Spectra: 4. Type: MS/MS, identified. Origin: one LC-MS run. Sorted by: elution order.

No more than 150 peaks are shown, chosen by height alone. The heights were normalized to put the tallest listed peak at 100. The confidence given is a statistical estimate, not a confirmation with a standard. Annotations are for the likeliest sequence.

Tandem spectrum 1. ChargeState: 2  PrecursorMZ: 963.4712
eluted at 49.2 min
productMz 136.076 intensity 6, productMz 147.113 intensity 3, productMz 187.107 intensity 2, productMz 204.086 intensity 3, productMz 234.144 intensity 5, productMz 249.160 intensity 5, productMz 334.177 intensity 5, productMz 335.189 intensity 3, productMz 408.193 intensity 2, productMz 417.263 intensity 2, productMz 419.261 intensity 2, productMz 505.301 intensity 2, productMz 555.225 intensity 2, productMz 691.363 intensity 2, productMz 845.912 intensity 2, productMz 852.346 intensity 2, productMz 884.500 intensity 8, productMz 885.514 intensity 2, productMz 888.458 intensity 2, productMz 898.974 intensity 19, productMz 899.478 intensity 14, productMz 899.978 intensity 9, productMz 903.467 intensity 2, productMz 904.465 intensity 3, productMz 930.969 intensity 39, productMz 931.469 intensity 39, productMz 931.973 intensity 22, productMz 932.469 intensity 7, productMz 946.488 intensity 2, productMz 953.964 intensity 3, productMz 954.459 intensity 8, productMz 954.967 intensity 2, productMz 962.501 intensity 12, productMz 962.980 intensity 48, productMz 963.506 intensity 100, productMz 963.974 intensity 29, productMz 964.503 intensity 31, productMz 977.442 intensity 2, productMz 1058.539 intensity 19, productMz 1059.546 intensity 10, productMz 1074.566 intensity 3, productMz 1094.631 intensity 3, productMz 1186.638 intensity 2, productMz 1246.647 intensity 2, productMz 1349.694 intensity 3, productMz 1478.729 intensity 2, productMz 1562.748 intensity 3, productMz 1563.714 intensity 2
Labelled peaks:
ion	m/z
y1+	147.113
y2+	234.144
y3+	335.189
y5+	505.301
y17++	845.912
y9+	904.465
prec-H2O++	953.964
prec-NH3++	954.459
prec-NH3++ isotope	954.967
y11+	1074.566
y13+	1246.647
y16+	1562.748
Candidate peptides:
#1 SFKDSNGDGIGDLNGITSK with an M+1 precursor (very likely, 95%)
Elemental formula: C80H129N23O32 | Residues whose order the peaks leave open: S1-F2, D4-N6, G7-D8, G9-I10, G11-N14, G15-I16

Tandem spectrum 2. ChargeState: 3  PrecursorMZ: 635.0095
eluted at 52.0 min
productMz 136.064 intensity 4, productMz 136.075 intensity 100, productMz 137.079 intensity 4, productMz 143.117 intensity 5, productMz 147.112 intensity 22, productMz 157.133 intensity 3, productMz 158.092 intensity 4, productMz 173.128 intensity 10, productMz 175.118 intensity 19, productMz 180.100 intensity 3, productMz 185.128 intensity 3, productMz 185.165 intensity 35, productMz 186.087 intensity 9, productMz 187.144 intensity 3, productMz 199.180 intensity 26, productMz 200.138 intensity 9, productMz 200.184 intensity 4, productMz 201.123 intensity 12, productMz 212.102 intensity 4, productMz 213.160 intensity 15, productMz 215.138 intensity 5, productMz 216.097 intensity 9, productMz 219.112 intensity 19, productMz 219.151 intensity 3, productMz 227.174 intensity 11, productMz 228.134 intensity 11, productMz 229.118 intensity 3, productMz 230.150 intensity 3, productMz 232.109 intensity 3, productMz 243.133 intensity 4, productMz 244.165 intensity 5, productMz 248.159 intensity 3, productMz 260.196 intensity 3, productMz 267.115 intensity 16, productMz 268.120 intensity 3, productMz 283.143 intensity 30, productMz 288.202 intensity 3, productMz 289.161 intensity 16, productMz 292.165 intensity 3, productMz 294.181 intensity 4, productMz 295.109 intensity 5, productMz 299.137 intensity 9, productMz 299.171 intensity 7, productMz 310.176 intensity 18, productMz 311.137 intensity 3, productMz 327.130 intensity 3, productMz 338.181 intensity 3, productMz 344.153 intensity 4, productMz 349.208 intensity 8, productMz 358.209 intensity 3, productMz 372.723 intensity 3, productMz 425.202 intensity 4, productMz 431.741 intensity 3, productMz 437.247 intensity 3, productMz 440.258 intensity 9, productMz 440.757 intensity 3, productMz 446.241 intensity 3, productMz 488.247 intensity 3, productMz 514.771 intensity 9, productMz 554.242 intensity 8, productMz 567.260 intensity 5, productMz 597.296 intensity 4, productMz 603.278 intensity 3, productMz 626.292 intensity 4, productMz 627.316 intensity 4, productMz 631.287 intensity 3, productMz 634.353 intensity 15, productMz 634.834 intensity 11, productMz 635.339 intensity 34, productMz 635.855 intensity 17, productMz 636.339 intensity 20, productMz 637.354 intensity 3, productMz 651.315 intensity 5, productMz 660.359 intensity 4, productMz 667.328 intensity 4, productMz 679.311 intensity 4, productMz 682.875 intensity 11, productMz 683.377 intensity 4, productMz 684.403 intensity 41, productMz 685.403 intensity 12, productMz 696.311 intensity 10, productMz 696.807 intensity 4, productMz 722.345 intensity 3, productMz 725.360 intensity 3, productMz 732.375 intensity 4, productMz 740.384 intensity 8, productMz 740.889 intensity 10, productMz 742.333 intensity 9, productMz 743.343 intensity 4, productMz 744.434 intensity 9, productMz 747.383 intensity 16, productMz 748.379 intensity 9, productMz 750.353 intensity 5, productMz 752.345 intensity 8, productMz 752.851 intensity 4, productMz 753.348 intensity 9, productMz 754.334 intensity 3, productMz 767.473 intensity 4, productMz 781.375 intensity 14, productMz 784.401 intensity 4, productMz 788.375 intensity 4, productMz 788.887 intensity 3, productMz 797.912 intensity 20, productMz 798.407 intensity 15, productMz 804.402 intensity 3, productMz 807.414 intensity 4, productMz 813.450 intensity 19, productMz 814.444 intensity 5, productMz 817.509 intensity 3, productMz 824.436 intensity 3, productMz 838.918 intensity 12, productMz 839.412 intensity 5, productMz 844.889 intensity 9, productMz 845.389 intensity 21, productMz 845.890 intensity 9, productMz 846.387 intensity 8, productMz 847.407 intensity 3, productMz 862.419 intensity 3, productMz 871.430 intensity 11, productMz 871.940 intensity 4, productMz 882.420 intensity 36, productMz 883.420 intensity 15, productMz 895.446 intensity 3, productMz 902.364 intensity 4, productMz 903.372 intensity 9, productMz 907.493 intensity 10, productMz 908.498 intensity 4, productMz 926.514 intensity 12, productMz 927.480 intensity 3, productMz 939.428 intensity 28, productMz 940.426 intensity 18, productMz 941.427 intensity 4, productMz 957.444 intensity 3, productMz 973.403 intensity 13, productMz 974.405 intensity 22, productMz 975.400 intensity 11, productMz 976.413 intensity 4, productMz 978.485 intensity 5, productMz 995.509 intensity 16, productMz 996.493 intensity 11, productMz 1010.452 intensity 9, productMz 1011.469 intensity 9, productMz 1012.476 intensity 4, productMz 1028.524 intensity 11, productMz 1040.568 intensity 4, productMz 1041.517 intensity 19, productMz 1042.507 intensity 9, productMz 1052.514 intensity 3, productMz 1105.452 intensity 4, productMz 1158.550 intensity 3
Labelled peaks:
ion	m/z
imm(Y)	136.075
imm(Y) isotope	137.079
y1+	147.112
y2-H2O+	292.165
y2+	310.176
b6++	372.723
y3+	425.202
internal-PLNY	488.247
y4+	554.242
internal-PLNYY	651.315
y5+	667.328
b6+	744.434
y6+	781.375
y7+	882.420
y7+ isotope	883.420
b7+	907.493
b7+ isotope	908.498
y8-NH3+	978.485
y8+	995.509
y9+	1158.550
Candidate peptides:
#1 KKPLNYYITNIEDYK with an M+1 precursor (near certain, 99%)
Elemental formula: C89H136N20O26 | Residues whose order the peaks leave open: K1-Y6

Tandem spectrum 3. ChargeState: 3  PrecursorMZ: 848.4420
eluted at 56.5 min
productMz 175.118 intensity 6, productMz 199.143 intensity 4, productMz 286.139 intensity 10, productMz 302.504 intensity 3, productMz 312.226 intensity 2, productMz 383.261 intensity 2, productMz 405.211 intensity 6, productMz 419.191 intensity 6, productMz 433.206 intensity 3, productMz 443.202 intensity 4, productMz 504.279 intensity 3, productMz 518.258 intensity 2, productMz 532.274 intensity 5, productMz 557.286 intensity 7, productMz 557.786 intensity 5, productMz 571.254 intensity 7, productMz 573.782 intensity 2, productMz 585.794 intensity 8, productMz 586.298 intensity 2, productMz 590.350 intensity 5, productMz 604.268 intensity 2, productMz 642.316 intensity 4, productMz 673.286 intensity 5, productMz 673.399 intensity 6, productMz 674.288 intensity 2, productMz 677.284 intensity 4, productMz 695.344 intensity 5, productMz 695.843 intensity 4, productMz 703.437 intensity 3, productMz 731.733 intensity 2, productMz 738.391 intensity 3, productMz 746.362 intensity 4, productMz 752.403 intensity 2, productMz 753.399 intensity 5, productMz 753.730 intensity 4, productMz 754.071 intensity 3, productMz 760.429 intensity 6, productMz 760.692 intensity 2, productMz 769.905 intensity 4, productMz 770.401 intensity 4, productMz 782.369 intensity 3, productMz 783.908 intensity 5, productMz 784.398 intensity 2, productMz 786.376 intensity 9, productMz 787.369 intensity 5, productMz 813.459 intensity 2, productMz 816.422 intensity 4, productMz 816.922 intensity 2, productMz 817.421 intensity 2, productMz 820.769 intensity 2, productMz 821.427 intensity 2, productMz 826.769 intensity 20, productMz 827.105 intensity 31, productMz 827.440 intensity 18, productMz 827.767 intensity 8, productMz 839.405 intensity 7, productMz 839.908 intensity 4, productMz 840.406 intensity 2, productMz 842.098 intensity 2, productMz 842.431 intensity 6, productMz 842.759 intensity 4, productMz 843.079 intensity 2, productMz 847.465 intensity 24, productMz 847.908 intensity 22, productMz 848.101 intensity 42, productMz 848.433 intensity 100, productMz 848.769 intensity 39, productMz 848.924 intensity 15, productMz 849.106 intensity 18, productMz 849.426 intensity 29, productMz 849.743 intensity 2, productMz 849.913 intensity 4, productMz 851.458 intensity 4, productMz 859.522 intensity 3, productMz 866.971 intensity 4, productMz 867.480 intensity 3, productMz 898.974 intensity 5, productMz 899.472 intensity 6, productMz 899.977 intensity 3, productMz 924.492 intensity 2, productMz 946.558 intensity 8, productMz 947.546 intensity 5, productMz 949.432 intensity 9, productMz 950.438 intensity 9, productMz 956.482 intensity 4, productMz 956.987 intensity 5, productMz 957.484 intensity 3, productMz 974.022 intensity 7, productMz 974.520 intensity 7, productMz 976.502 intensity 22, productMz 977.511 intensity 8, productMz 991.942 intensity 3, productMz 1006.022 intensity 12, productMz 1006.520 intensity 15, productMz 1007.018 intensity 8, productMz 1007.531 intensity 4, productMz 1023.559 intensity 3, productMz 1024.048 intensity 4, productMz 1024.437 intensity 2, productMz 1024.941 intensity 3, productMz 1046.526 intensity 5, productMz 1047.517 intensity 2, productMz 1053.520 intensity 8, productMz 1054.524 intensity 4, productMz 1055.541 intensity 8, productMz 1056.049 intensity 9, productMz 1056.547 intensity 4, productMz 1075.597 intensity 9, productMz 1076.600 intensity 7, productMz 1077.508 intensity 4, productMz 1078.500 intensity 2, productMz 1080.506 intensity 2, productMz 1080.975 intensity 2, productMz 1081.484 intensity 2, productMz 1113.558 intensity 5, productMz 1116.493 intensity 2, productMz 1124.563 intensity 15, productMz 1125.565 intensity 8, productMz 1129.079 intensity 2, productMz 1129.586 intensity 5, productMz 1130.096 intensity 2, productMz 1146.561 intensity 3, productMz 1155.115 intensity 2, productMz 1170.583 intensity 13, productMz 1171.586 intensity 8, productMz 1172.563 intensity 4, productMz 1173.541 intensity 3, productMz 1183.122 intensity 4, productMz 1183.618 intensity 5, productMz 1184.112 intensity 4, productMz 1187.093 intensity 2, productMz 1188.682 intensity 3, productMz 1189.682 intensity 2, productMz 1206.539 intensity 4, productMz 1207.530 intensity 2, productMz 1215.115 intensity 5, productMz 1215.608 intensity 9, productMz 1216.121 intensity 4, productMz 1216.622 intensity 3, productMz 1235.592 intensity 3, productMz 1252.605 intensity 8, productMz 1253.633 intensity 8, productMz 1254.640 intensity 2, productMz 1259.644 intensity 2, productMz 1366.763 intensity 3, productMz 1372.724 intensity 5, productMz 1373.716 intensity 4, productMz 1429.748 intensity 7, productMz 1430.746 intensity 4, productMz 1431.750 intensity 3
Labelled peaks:
ion	m/z
y1+	175.118
b3+	286.139
a4+	405.211
internal-GDFV	419.191
b4+	433.206
a5+	504.279
b5+	532.274
y10++	557.286
y10++ isotope	557.786
b10++	573.782
y11++	585.794
y11++ isotope	586.298
y6+	673.399
b7+	746.362
y7+	760.429
b14++	783.908
prec-CH4SO+++	826.769
prec-CH4SO+++ isotope	827.105
prec-CH4SO+++ 2nd isotope	827.440
prec-CH4SO+++ 3rd isotope	827.767
prec-H2O+++	842.098
prec-NH3+++	842.431
prec-NH3+++ isotope	842.759
prec+++	848.101
prec+++ isotope	848.433
prec+++ 2nd isotope	848.769
prec+++ 3rd isotope	849.106
y16-CH4SO++	866.971
y16-CH4SO++ isotope	867.480
y16++	898.974
y16++ isotope	899.472
y16++ 2nd isotope	899.977
y17-CH4SO++	924.492
y17++	956.482
y17++ isotope	956.987
y17++ 2nd isotope	957.484
y18-CH4SO++	974.022
y18-CH4SO++ isotope	974.520
y9+	976.502
y9+ isotope	977.511
y18++	1006.022
y18++ isotope	1006.520
y18++ 2nd isotope	1007.018
y19-CH4SO++	1023.559
y19++	1055.541
y19++ isotope	1056.049
y19++ 2nd isotope	1056.547
y10+	1113.558
y20++	1129.079
y20++ isotope	1129.586
y20++ 2nd isotope	1130.096
b10+	1146.561
y11+	1170.583
y11+ isotope	1171.586
y22++	1215.115
y22++ isotope	1215.608
b11+	1259.644
b12+	1372.724
b12+ isotope	1373.716
b13+	1429.748
b13+ isotope	1430.746
b13+ 2nd isotope	1431.750
Candidate peptides:
#1 IGDFVVDRPM[+15.9949]IIGHESSGTVIQR with an M+1 precursor (near certain, 98%)
Elemental formula: C110H180N32O35S | Residues whose order the peaks leave open: G2-D3, R8-M10, E15-S16, G18-Q22

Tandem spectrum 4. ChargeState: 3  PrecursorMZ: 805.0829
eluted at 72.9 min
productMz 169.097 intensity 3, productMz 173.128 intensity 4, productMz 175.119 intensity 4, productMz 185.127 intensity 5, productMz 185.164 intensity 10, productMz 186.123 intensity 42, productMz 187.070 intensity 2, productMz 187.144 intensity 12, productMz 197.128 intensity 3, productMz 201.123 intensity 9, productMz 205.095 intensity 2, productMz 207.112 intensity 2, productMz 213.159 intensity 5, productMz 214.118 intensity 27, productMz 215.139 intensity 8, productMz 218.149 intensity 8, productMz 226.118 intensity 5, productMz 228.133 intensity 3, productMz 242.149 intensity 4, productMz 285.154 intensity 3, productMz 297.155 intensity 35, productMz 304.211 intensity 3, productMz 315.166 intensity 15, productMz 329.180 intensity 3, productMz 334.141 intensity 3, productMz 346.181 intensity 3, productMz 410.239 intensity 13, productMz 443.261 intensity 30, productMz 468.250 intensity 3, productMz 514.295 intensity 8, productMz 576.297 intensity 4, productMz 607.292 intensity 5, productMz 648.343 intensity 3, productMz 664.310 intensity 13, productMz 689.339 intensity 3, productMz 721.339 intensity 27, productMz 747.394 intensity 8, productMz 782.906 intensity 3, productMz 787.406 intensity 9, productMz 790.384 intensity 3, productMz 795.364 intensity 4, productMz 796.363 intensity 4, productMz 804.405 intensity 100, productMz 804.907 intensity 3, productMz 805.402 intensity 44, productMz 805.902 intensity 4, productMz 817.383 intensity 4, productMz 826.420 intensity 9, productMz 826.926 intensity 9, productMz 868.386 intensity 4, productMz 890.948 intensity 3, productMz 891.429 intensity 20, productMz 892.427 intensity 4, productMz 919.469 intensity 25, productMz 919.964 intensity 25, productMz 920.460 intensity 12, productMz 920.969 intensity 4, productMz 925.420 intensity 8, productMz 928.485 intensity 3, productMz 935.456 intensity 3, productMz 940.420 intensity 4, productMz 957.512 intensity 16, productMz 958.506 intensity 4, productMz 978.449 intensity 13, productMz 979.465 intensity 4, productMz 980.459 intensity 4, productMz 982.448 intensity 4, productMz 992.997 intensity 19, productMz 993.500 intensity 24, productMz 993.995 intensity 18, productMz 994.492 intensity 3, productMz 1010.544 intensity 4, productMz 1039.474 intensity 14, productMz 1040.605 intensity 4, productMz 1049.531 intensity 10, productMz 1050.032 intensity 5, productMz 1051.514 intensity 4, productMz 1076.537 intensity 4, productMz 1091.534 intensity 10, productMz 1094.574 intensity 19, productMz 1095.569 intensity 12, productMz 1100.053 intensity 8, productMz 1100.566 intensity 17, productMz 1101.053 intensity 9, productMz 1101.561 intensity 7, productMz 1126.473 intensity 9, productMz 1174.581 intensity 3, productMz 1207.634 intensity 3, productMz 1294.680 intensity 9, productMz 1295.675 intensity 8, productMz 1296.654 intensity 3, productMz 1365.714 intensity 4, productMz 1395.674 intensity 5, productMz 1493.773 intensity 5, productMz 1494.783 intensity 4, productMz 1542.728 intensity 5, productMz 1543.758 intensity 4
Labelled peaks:
ion	m/z
internal-AP	169.097
internal-IA	185.127
a2+	186.123
internal-GE	187.070
internal-TL-CO	187.144
internal-TL-H2O	197.128
y2-NH3+	201.123
internal-FG	205.095
b2+	214.118
internal-TL	215.139
y2+	218.149
internal-PQ	226.118
b3-H2O+	297.155
b3+	315.166
y3-NH3+	329.180
b4-H2O+	410.239
y4+	443.261
y5+	514.295
y15++	747.394
y16++	782.906
y7+	787.406
y17++	826.420
y17++ isotope	826.926
y18++	890.948
b9+	919.469
y9+	957.512
y20++	992.997
y20++ isotope	993.500
y20++ 2nd isotope	993.995
y20++ 3rd isotope	994.492
y21++	1049.531
y21++ isotope	1050.032
y22-NH3++	1091.534
y10+	1094.574
y10+ isotope	1095.569
y22++	1100.053
y11+	1207.634
y12+	1294.680
y12+ isotope	1295.675
y13+	1365.714
y15+	1493.773
y15+ isotope	1494.783
Candidate peptides:
#1 NVTLFGESAGAASIHGLC[+57.0215]IAPQAK with an M+1 precursor (near certain, 99%)
Elemental formula: C105H170N30O33S | Residues whose order the peaks leave open: N1-V2, F5-G6, G10-A11, G16-L17, C18-I19, P21-Q22, A23-K24

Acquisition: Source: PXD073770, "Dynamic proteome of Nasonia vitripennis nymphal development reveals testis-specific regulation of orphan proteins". Origin (species): Nasonia vitripennis. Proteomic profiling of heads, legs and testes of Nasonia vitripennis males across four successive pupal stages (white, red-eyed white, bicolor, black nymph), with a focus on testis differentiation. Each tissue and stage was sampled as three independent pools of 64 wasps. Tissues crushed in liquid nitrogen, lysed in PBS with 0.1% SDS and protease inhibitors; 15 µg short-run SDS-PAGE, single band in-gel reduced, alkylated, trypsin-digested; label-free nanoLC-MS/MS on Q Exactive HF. Protease for the digest: trypsin. Measurements were performed with Q Exactive HF as the instrument.